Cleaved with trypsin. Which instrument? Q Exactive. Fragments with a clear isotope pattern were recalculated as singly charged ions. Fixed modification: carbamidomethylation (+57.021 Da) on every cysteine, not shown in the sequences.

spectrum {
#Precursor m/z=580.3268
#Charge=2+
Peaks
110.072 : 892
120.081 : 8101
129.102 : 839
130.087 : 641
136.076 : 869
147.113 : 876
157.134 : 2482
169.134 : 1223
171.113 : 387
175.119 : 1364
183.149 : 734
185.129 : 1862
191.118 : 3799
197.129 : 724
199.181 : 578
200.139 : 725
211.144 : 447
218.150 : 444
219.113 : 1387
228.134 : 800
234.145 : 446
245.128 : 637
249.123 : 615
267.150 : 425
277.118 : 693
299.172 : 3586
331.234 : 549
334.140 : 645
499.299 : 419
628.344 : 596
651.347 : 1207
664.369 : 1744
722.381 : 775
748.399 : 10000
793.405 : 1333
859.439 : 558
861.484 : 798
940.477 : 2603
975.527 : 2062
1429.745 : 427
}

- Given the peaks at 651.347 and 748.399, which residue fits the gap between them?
  Here the gap is 97.052, a match for proline (P) with its residue mass of 97.053.

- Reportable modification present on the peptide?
  The answer is no.

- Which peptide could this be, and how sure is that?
  ALNLPFISER (99%)

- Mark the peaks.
  Imm-F (120.081) | a2 (157.134) | y1 (175.119) | int(LP-CO) (183.149) | b2 (185.129) | int(LN-CO) (200.139) | int(LP) (211.144) | int(LN) (228.134) | int(PF) (245.128) | b3 (299.172) | y5 (651.347) | y6 (748.399) | y7 (861.484) | y8 (975.527)

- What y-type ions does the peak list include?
  y1, y5, y6, y7 and y8.

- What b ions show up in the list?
  b2 and b3.

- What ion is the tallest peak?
  m/z 748.399 represents y6, namely the last 6 residues (PFISER), charge 1+.

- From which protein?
  Acetyl-CoA carboxylase, putative (Tb08.10K10.720, Q57YR7), residues 814 to 823.